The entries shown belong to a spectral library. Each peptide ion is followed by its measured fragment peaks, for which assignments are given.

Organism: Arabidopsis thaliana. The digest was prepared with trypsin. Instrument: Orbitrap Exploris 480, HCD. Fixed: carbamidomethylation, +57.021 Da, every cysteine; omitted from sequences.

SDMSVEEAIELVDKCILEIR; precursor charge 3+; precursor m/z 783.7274
120.080:0.15
129.101:0.44
136.073:0.17
157.059:0.37
159.110:0.43 (internal SV-28)
167.479:0.15
175.068:0.40 (a2)
175.116:0.25 (y1)
187.105:0.18 (internal SV)
191.083:0.19 (internal MS-28)
197.126:0.16
201.121:0.19
203.063:0.64 (b2)
219.077:0.24 (internal MS)
259.088:0.23 (internal EE)
284.122:0.17
288.198:0.36 (y2)
299.138:0.17
314.166:0.15 (internal EAI)
316.093:0.21 (b3-18)
316.146:0.17 (internal SVE)
330.124:0.50 (internal EEA)
334.101:0.25 (b3)
403.124:0.53 (b4-18)
421.132:0.30 (b4)
467.498:0.15
516.214:0.15
664.296:0.16
750.917:0.30 (y12^2)
786.433:0.26 (y13^2)
803.432:0.34 (y6)
850.952:0.33 (y14^2)
851.450:0.41 (y14^2 13C)
906.965:0.19 (y15-17^2)
915.475:0.81 (y15^2)
931.527:0.55 (y7)
965.014:0.30 (y16^2)
1008.523:0.57 (y17^2)
1046.555:1.00 (y8)
1145.615:0.56 (y9)
1258.704:0.55 (y10)
1387.739:0.91 (y11)
1500.839:0.24 (y12)
2170.653:0.19
2377.909:0.19
Probability correct: 0.99

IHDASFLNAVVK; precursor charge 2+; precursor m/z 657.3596
120.079:0.20 (Imm-F)
129.100:0.75 (y1-18)
130.084:0.18 (y1-17)
136.073:0.13
143.116:0.13
144.075:0.17
147.111:0.57 (y1)
159.090:0.10
166.058:0.60
171.111:0.29
185.163:0.13
186.121:0.19
198.122:0.17
204.131:0.45
215.137:0.12
216.131:1.00
217.080:0.23
223.152:0.13 (a2)
226.118:0.10
228.131:0.12
234.121:0.32
235.353:0.10
246.178:0.15 (y2)
251.147:0.68 (b2)
253.089:0.20
319.158:0.23
366.173:0.15 (b3)
398.103:0.10
493.085:0.12
524.687:0.10
600.813:0.43 (y11^2)
646.317:0.27
757.386:0.11
810.893:0.23
811.396:0.30
856.382:0.15
877.505:0.12 (y8)
948.540:0.13 (y9)
1063.571:0.54 (y10)
1064.554:0.18
Probability correct: 0.90

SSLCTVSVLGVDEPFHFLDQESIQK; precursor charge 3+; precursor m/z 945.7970
120.079:0.26 (Imm-F)
129.101:0.51 (y1-18)
131.116:0.15
133.041:0.48 (Imm-C(cam))
136.074:0.28
138.053:0.15
147.075:0.19 (a2)
147.111:0.20 (y1)
159.089:0.16
159.111:0.24 (internal VS-28)
171.074:0.15
173.126:0.19 (internal SL-28)
175.069:0.29 (b2)
187.105:0.22 (internal VS)
201.121:0.26 (internal SL)
240.132:0.23
242.146:0.15 (internal IQ)
244.070:0.18
257.156:0.34 (y2-18)
258.140:0.46 (y2-17)
268.161:0.15
270.141:1.00 (b3-18)
270.174:0.19
272.120:0.15 (internal GVD)
275.168:0.37 (y2)
288.152:0.31 (b3)
305.178:0.27
343.139:0.37 (internal SLC-18)
357.163:0.15
361.148:0.14 (internal SLC)
369.205:0.19
382.181:0.15 (internal PFH)
388.251:0.15 (y3)
430.167:0.19 (b4-18)
440.210:0.19
448.181:0.27 (b4)
475.282:0.39 (y4)
617.304:0.44
630.283:0.15 (b6-18)
732.375:0.37 (y6)
744.872:0.32 (y12^2)
800.380:0.32 (y13-18^2)
847.402:0.28 (y7)
866.901:0.19 (y14^2)
916.452:0.17 (y15^2)
916.925:0.16
917.878:0.17
940.885:0.21
960.478:0.28 (y8)
1001.492:0.64 (y17^2)
1042.483:0.18
1051.518:0.27
1094.530:0.77 (y19^2)
1101.497:0.17
1107.570:0.23 (y9)
1108.561:0.29
1144.068:0.30 (y20^2)
1194.578:0.26 (y21^2)
1195.098:0.35
1244.598:0.30 (y10)
1275.103:0.19
1291.605:0.17
1488.748:0.45 (y12)
1888.846:0.16
Probability correct: 0.99